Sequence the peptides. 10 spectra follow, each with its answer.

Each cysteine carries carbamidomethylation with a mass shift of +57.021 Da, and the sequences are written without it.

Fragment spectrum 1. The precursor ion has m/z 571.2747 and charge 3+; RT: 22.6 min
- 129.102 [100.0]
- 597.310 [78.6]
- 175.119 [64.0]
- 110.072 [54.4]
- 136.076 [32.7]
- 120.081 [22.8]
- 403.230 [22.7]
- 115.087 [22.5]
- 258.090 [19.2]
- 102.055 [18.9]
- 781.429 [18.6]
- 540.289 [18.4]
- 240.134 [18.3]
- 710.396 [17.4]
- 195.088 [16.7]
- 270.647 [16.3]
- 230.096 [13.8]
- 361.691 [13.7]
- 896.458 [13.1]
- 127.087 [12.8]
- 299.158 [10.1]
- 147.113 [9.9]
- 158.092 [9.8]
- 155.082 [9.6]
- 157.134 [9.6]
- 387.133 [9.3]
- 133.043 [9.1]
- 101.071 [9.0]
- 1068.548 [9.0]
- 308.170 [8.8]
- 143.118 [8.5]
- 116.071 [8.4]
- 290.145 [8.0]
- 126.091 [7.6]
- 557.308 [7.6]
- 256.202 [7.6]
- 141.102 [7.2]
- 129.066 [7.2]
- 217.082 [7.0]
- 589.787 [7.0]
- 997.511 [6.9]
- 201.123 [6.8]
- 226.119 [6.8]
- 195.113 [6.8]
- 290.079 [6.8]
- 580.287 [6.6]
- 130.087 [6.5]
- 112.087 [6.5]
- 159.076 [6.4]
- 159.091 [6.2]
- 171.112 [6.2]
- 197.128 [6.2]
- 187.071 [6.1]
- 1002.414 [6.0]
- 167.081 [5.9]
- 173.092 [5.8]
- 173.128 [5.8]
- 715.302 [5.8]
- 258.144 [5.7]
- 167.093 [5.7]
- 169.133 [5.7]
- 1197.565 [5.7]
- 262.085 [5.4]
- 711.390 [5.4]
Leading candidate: PCEKEATDAIGHLDR (0.99)
Monoisotopic mass: 1710.7995 Da; Error: +1.6 ppm; Explained intensity: 62%; Backbone bonds with an ion: 13 of 14; Order not shown by the fragments: P1-C2
Peak annotations:
102.06,E immonium
110.07,H immonium
112.09,R-NH3 immonium
133.04,C(cam) immonium
143.12,internal IG-CO
155.08,internal AT-H2O
158.09,y1-NH3
159.08,internal DA-CO
167.09,internal GH-CO
171.11,internal IG
173.09,internal AT
175.12,y1
187.07,internal DA
195.09,internal GH
217.08,internal TD
230.10,a2
240.13,internal EK-H2O
258.09,b2
258.14,internal EK
262.09,internal CE-CO
270.65,y4 2+
290.08,internal CE
290.15,y2
299.16,y5 2+
308.17,internal IGH
387.13,b3
403.23,y3
540.29,y4
580.29,y5-NH3
597.31,y5
710.40,y6
715.30,b6
781.43,y7
896.46,y8
997.51,y9
1002.41,b9
1068.55,y10
1197.57,y11

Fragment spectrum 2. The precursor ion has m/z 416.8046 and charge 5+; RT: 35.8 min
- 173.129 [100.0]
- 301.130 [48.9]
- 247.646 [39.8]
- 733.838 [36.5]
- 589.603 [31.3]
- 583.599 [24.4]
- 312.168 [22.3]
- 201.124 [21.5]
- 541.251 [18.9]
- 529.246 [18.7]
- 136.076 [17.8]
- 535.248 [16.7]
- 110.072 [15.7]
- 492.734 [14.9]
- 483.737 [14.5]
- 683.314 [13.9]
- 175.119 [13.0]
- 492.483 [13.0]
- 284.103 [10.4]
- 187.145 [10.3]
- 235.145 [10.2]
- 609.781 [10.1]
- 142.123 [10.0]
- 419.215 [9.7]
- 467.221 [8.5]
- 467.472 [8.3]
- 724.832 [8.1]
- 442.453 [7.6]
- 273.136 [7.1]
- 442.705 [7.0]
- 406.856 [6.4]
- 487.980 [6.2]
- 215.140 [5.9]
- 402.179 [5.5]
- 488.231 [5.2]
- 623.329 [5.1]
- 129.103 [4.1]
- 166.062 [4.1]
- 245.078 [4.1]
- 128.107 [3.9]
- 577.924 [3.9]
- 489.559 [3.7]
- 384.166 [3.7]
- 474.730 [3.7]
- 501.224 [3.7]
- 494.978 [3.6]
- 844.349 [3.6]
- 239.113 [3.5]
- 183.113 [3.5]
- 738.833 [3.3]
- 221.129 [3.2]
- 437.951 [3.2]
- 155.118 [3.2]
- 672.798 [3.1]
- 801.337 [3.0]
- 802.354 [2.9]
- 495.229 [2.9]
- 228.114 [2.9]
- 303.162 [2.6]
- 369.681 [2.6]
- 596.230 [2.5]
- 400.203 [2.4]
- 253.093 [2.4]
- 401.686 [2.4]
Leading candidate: ITVYHTFHDEVDEYRR (0.99)
Monoisotopic mass: 2078.9810 Da; Error: +2.7 ppm; Explained intensity: 71%; Backbone bonds with an ion: 13 of 15; Order not shown by the fragments: I1-T2, Y14-R15
Peak annotations:
110.07,H immonium
136.08,Y immonium
173.13,internal TV-CO
175.12,y1
183.11,internal TV-H2O
187.15,a2
201.12,internal TV
215.14,b2
239.11,internal HT
245.08,internal DE
247.65,y3 2+
253.09,internal HD
273.14,internal YH-CO
301.13,internal YH
303.16,y4-H2O 2+
312.17,y4 2+
369.68,y5 2+
384.17,internal YHT-H2O
402.18,internal YHT
406.86,y9 3+
419.22,y6 2+
474.73,y7-H2O 2+
483.74,y7 2+
489.56,y11 3+
535.25,y12 3+
541.25,y8 2+
589.60,y13 3+
609.78,y9 2+
623.33,y4
683.31,y10 2+
724.83,y11-H2O 2+
733.84,y11 2+

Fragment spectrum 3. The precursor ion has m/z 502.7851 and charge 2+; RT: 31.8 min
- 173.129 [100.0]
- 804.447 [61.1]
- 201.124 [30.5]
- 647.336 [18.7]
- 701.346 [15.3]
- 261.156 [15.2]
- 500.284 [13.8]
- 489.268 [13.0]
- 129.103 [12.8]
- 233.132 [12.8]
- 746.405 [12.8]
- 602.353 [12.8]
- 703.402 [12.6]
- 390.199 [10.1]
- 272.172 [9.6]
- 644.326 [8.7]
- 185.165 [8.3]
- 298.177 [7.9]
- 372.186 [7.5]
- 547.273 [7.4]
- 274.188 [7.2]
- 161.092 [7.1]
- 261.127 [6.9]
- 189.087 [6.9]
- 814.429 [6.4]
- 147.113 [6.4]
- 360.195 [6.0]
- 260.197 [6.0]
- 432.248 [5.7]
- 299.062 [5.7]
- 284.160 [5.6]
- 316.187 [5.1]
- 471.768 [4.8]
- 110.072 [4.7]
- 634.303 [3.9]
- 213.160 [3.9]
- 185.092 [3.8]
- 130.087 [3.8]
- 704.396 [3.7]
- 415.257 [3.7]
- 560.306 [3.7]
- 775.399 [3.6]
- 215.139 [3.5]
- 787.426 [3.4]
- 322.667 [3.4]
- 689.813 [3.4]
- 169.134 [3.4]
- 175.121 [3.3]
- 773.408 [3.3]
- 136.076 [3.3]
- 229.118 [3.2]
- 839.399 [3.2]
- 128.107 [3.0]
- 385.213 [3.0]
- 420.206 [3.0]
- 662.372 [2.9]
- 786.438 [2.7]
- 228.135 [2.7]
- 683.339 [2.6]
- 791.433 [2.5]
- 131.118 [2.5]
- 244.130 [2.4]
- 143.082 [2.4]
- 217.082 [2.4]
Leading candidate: TVTTLVENK (0.99)
Monoisotopic mass: 1003.5550 Da; Error: +0.7 ppm; Explained intensity: 59%; Backbone bonds with an ion: 7 of 8; Order not shown by the fragments: T1-V2
Peak annotations:
129.10,y1-H2O
130.09,y1-NH3
147.11,y1
173.13,a2
185.17,internal LV-CO
201.12,b2
213.16,internal LV
215.14,internal TL
229.12,internal VE
244.13,y2-NH3
261.16,y2
284.16,b3-H2O
298.18,internal TTL-H2O
316.19,internal TTL
372.19,y3-H2O
385.21,b4-H2O
390.20,y3
415.26,internal VTTL
489.27,y4
602.35,y5
703.40,y6
786.44,y7-H2O
787.43,y7-NH3
804.45,y7

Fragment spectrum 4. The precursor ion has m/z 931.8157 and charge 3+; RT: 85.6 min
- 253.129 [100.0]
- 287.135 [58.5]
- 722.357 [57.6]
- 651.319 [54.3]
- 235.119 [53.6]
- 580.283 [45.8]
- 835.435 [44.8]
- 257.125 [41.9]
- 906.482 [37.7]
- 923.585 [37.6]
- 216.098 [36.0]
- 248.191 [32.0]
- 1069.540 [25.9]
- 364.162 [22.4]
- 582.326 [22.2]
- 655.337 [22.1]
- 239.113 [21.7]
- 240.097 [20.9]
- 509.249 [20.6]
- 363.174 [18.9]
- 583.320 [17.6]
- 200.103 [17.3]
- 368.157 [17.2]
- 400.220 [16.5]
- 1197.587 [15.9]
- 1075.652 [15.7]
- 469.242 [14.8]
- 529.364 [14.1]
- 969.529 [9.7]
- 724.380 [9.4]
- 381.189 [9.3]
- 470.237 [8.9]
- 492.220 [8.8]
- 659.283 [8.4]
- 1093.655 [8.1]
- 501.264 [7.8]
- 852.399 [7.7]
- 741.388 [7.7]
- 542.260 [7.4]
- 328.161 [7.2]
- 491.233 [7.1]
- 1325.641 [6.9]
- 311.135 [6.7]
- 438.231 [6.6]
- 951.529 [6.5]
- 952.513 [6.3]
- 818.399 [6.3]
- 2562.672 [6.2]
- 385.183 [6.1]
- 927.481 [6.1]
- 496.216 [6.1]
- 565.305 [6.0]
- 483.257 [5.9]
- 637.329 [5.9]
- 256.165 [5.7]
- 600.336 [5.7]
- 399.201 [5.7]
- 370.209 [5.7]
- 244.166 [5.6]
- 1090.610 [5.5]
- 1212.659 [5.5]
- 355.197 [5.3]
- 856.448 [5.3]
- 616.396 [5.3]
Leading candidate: TNALTVQQLTAAQQQQYALAAAQQPH (0.99)
Monoisotopic mass: 2792.4206 Da; Error: +1.7 ppm; Explained intensity: 71%; Backbone bonds with an ion: 19 of 25; Order not shown by the fragments: T1-N2, T10-A12, P25-H26
Peak annotations:
200.10,internal AQ
216.10,b2
235.12,y2-H2O
253.13,y2
256.17,internal ALA
257.13,internal QQ
287.14,b3
328.16,internal AQQ
363.17,y3-H2O
364.16,y3-NH3
370.21,internal QQL
381.19,y3
385.18,internal QQQ
399.20,internal AAQQ
400.22,b4
483.26,b5-H2O
491.23,y4-H2O
492.22,y4-NH3
501.26,b5
509.25,y4
580.28,y5
582.33,b6-H2O
600.34,b6
651.32,y6
722.36,y7
818.40,y15-NH3 2+
835.44,y8
856.45,b8
906.48,y9
951.53,b9-H2O
952.51,b9-NH3
969.53,b9
1069.54,y10
1197.59,y11
1212.66,b12
1325.64,y12

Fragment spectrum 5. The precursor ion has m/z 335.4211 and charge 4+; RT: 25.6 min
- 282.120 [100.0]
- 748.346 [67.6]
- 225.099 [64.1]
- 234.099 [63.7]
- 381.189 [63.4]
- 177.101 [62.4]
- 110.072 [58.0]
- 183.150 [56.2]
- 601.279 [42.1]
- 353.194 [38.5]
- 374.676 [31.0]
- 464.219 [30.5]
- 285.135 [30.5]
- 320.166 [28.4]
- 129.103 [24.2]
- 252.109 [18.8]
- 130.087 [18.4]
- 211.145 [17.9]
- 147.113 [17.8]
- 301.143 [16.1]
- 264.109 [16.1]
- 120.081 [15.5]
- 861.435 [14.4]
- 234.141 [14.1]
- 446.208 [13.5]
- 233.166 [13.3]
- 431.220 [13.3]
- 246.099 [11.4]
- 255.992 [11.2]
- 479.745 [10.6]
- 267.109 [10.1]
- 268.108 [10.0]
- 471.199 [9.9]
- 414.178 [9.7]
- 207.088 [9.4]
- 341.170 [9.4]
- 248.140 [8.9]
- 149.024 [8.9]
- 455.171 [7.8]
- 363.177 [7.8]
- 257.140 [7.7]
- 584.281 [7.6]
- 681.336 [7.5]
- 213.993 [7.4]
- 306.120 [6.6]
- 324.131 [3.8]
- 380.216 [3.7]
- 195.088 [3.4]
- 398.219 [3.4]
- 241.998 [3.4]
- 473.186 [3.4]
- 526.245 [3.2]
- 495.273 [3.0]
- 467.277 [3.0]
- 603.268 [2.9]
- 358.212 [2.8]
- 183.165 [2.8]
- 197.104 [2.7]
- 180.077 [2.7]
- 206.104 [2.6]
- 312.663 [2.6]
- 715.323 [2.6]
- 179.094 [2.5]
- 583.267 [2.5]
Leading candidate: HSGVPIFHEGMK (0.99)
Monoisotopic mass: 1337.6550 Da; Error: +0.2 ppm; Explained intensity: 76%; Backbone bonds with an ion: 8 of 11; Order not shown by the fragments: H1-S2, E9-M11
Peak annotations:
110.07,H immonium
120.08,F immonium
129.10,y1-H2O
130.09,y1-NH3
147.11,y1
183.15,internal PI-CO
197.10,a2
207.09,b2-H2O
211.15,internal PI
225.10,b2
257.14,internal FH-CO
264.11,b3-H2O
267.11,internal HE
282.12,b3
285.14,internal FH
301.14,y5 2+
306.12,internal HEG-H2O
320.17,y8 3+
324.13,internal HEG
353.19,a4
358.21,internal PIF
363.18,b4-H2O
374.68,y6 2+
381.19,b4
398.22,internal IFH
414.18,internal FHE
431.22,y7 2+
446.21,y4-H2O
455.17,internal HEGM
464.22,y4
471.20,internal FHEG
479.75,y8 2+
495.27,internal PIFH
583.27,y5-H2O
601.28,y5
681.34,internal PIFHEG
748.35,y6
861.44,y7

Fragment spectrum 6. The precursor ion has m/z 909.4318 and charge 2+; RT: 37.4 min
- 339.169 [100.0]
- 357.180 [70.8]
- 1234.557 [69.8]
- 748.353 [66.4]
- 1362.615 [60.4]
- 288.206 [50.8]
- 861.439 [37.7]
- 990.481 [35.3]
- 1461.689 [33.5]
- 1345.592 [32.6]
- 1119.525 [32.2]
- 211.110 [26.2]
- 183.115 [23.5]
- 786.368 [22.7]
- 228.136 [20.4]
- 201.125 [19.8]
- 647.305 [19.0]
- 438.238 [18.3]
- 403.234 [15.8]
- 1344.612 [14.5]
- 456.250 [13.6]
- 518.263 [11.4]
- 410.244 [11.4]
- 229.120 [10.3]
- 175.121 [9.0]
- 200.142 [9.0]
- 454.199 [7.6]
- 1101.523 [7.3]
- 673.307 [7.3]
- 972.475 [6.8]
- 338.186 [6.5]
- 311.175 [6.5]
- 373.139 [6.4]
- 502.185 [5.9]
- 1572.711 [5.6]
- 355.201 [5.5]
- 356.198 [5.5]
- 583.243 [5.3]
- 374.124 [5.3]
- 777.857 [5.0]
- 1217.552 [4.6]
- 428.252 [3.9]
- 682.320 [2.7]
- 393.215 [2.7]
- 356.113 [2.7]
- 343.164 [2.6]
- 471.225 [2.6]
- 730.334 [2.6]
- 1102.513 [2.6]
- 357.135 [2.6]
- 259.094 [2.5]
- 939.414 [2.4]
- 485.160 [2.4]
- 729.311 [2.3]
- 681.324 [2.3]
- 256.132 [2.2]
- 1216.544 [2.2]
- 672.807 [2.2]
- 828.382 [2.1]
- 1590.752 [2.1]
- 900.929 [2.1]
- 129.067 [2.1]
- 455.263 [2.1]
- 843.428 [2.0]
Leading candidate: Q(+0.98)VQVQDEEITEDDLR (0.95)
Monoisotopic mass: 1816.8327 Da; Error: +9.0 ppm; Explained intensity: 89%; Backbone bonds with an ion: 13 of 14; Order not shown by the fragments: Q1-V2
Peak annotations:
175.12,y1
200.14,internal VQ-CO
201.13,a2
211.11,b2-H2O
228.14,internal VQ
229.12,b2
259.09,internal EE
288.21,y2
339.17,b3-H2O
343.16,internal VQD
356.11,internal DEE-H2O
356.20,internal QVQ
357.18,b3
373.14,internal QDE
374.12,internal DEE
403.23,y3
428.25,a4
438.24,b4-H2O
455.26,internal VQVQ
456.25,b4
471.23,internal QVQD
502.19,internal QDEE
518.26,y4
647.31,y5
672.81,y11-H2O 2+
681.32,b6-H2O
748.35,y6
786.37,y13-H2O 2+
828.38,b7
843.43,y7-H2O
861.44,y7
939.41,b8-H2O
972.48,y8-H2O
990.48,y8
1101.52,y9-H2O
1119.53,y9
1216.54,y10-H2O
1234.56,y10
1344.61,y11-H2O
1345.59,y11-NH3
1362.62,y11
1461.69,y12
1572.71,y13-NH3

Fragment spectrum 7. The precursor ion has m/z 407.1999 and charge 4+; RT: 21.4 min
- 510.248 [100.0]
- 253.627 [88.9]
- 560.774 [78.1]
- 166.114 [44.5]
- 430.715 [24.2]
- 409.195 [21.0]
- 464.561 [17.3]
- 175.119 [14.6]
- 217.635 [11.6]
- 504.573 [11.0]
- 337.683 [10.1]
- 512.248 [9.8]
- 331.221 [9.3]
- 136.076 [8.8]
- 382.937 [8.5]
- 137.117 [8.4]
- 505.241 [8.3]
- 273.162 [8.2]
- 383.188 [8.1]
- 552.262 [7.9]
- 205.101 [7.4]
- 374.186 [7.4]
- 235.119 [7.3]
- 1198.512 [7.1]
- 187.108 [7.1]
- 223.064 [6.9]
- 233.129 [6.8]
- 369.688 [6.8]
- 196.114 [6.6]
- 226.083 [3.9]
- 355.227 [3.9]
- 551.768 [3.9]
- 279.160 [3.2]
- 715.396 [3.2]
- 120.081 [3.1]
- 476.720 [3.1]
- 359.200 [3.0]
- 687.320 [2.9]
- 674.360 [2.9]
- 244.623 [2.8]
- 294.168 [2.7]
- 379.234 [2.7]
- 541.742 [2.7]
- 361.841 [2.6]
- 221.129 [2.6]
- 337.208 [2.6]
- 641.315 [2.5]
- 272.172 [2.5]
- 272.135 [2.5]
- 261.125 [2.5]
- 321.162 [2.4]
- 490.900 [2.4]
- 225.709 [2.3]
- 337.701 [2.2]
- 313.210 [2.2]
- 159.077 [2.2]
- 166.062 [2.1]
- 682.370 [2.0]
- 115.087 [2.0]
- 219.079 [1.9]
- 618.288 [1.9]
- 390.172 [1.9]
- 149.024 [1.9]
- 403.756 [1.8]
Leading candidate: PHRDPYGEEVDRR (0.99)
Monoisotopic mass: 1624.7706 Da; Error: -0.1 ppm; Explained intensity: 79%; Backbone bonds with an ion: 10 of 12; Order not shown by the fragments: G7-E8, V10-D11
Peak annotations:
136.08,Y immonium
166.11,y2 2+
175.12,y1
187.11,b3-H2O 2+
196.11,b3 2+
233.13,internal PY-CO
235.12,b2
244.62,b4-H2O 2+
253.63,b4 2+
261.13,internal PY
272.14,internal RD
273.16,y4 2+
294.17,internal HR
313.21,y2-H2O
331.22,y2
337.68,y5 2+
374.19,y9 3+
382.94,y12 4+
383.19,y12 4+ isotope
409.20,internal HRD
430.72,y7 2+
464.56,y11 3+
476.72,b8 2+
510.25,y12 3+
512.25,y8 2+
551.77,y9-H2O 2+
552.26,y9-NH3 2+
560.77,y9 2+
618.29,y10 2+
674.36,y5

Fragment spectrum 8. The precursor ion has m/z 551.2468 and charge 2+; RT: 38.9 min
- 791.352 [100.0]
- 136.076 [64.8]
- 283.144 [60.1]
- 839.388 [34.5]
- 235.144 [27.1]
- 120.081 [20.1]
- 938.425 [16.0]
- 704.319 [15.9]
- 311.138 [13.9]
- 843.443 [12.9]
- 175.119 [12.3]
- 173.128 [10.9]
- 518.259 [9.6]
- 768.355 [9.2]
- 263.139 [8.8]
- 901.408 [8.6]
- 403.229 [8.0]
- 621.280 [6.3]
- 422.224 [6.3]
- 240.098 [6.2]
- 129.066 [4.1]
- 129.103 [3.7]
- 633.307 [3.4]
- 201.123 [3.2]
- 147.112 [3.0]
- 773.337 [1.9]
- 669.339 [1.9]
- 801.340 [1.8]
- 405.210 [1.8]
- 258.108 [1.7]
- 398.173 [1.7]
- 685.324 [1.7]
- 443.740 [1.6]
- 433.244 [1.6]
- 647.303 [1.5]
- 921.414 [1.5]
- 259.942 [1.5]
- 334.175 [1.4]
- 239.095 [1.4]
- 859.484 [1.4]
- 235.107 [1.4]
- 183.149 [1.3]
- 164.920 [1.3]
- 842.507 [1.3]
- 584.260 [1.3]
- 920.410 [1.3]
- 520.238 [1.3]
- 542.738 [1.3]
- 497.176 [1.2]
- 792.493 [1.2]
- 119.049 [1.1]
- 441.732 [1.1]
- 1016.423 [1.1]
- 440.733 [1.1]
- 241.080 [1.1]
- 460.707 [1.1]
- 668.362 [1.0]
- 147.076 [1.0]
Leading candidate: YFSGEDLDR (0.99)
Monoisotopic mass: 1100.4775 Da; Error: +1.4 ppm; Explained intensity: 64%; Backbone bonds with an ion: 7 of 8; Order not shown by the fragments: L7-D8
Peak annotations:
120.08,F immonium
136.08,Y immonium
175.12,y1
235.11,internal FS
283.14,a2
311.14,b2
398.17,b3
403.23,y3
460.71,y8-H2O 2+
518.26,y4
542.74,p-NH3 2+
647.30,y5
704.32,y6
773.34,y7-H2O
791.35,y7
920.41,y8-H2O
921.41,y8-H2O isotope
938.43,y8

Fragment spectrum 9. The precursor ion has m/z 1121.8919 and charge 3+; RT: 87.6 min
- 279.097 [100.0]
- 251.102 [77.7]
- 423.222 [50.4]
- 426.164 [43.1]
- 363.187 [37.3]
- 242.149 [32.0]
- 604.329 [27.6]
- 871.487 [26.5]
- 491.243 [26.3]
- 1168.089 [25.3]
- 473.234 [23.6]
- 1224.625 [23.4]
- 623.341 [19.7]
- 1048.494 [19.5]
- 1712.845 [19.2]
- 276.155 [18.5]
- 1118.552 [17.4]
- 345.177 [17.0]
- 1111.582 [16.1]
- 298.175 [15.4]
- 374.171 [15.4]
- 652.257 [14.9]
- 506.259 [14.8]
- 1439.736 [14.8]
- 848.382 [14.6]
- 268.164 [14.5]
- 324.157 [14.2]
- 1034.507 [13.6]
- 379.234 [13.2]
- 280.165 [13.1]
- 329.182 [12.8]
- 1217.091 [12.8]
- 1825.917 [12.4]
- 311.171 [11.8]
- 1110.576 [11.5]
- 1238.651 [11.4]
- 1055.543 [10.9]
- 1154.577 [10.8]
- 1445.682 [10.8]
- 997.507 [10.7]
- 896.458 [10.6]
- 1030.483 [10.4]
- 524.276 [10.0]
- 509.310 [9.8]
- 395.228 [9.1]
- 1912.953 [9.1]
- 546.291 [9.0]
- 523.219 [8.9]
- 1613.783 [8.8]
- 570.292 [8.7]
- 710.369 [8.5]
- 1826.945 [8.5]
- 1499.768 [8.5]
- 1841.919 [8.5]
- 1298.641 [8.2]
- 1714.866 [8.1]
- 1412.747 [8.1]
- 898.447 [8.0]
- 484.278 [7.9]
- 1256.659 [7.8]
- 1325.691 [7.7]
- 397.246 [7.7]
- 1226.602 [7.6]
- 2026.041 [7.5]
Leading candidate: DYFPEPVTVSWNSGALTSGVHTFPAVLQSSGL (0.90)
Monoisotopic mass: 3362.6459 Da; Error: +2.4 ppm; Explained intensity: 67%; Backbone bonds with an ion: 14 of 31; Order not shown by the fragments: D1-Y2, P6-V7, T8-V9, S10-T17, G19-V20, H21-F23, P24-V26, S30-L32
Peak annotations:
242.15,internal LQ
251.10,a2
268.16,internal PAV
276.16,y3
279.10,b2
280.17,internal PVT-H2O
298.18,internal PVT
311.17,internal LQS-H2O
324.16,internal PEP
329.18,internal LQS
345.18,y4-H2O
363.19,y4
374.17,internal FPE
397.25,internal PVTV
423.22,internal PEPV
426.16,b3
473.23,y5-H2O
484.28,internal PVTVS
491.24,y5
509.31,internal PAVLQ
523.22,b4
604.33,y6
623.34,internal PEPVTV
652.26,b5
848.38,b7
871.49,y9
1030.48,b9-H2O
1048.49,b9
1238.65,y12-H2O
1256.66,y12
1412.75,y14
1499.77,y15
2026.04,y21-NH3

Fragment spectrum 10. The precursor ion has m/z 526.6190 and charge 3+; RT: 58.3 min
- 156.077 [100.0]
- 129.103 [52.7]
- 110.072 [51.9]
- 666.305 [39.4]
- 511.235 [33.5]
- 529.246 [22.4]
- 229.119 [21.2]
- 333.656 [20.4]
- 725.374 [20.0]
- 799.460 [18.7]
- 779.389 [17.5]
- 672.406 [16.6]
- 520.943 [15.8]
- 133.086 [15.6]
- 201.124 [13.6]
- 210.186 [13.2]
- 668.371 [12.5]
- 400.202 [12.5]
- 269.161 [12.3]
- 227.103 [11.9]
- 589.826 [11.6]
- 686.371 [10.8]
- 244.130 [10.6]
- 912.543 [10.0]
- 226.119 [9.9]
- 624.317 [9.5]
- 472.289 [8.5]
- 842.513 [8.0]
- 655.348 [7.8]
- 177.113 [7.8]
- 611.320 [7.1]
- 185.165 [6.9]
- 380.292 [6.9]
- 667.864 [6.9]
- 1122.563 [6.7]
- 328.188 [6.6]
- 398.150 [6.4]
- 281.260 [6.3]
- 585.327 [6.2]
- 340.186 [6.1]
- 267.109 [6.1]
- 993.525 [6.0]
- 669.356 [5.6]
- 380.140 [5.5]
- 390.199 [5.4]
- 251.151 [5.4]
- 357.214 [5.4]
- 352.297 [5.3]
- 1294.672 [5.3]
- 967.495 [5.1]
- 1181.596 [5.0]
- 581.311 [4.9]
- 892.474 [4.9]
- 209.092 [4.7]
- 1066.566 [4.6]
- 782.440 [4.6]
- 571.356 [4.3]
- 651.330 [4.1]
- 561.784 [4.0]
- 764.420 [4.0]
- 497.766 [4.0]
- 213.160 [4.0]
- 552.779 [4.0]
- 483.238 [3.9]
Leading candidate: KDLVETLLHEMIH (0.99)
Monoisotopic mass: 1576.8283 Da; Error: +4.3 ppm; Explained intensity: 73%; Backbone bonds with an ion: 12 of 12; Order not shown by the fragments: none
Peak annotations:
110.07,H immonium
156.08,y1
185.17,internal LV-CO
201.12,internal DL-CO
213.16,internal LV
226.12,b2-H2O
227.10,b2-NH3
229.12,internal DL
244.13,b2
251.15,y2-H2O
267.11,internal HE
269.16,y2
328.19,internal DLV
333.66,y5 2+
340.19,b3-NH3
357.21,b3
380.14,internal HEM-H2O
390.20,y6 2+
398.15,internal HEM
400.20,y3
511.24,y4-H2O
520.94,p-NH3 3+
529.25,y4
552.78,y9-H2O 2+
561.78,y9 2+
581.31,b10-NH3 2+
585.33,b5
589.83,b10 2+
611.32,y10 2+
655.35,b11 2+
666.31,y5
667.86,y11 2+
686.37,b6
725.37,y12 2+
779.39,y6
782.44,b7-NH3
799.46,b7
892.47,y7
912.54,b8
993.53,y8
1122.56,y9

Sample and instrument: In terms of species, the sample is from Homo sapiens. Precursors were fragmented using HCD.